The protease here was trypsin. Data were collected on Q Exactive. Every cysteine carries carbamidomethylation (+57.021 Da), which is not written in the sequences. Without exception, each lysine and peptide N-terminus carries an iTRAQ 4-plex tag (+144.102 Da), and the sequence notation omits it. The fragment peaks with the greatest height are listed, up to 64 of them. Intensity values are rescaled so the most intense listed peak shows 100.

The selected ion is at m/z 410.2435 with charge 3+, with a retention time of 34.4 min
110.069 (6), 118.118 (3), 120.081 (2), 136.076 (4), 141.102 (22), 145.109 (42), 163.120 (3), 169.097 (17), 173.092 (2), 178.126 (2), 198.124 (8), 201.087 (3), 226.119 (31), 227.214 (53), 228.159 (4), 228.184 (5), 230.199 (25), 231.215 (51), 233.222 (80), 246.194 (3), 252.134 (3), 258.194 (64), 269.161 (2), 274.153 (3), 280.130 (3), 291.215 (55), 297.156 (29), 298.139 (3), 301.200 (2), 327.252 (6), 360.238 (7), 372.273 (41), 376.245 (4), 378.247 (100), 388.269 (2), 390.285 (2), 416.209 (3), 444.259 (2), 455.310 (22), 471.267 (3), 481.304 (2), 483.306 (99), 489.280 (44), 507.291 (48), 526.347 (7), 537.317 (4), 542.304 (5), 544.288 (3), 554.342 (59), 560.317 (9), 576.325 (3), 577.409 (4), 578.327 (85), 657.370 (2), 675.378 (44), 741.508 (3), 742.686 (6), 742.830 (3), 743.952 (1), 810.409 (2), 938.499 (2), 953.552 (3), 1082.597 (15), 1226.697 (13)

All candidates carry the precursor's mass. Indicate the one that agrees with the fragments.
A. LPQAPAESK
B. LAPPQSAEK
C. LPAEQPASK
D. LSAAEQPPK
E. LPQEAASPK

A = LPQAPAESK. Ion types: b and y; matched: 9 for A, 4 for B, 4 for C, 4 for D and 5 for E.

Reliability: 99%
Fragment ions: AP-28 internal (141.10); cleaved tag (145.11); AP internal (169.10); AE-28 internal (173.09); PQ-28 internal (198.12); AE internal (201.09); PQ internal (226.12); a1 (230.20); b1 (258.19); PAE-18 internal (280.13); y1 (291.22); PQA internal (297.16); PAE internal (298.14); a2 (327.25); y2-18 (360.24); y2 (378.25); a3 (455.31); b3 (483.31); y3-18 (489.28); y3 (507.29); a4 (526.35); b4-17 (537.32); b4 (554.34); y4-18 (560.32); y4 (578.33); y5-18 (657.37); y5 (675.38); b8 (938.50)